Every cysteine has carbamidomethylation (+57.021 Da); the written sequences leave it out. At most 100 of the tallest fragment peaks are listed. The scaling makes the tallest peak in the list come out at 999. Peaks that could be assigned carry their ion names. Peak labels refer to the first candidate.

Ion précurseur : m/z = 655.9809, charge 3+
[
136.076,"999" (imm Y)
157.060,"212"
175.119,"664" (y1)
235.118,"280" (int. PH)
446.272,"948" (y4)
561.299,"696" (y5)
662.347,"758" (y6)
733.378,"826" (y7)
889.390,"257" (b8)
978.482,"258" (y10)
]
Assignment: GGTPHFEYVSSAATDGLTR
Confidence: probable
Mods: none
Molecular formula: C85H128N24O30
Monoisotopic mass: 1964.9228 Da
Error: -1.0 ppm
Share of listed intensity explained: 96%
Backbone bonds with an ion: 7 of 18
Neutral mass: 1964.921 Da

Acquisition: Material from Microbacterium sp. LEw-1055 was analysed. Experimental condition: strain: Viu22. Protein digestion was performed with trypsin. For these measurements the instrument was Q Exactive HF.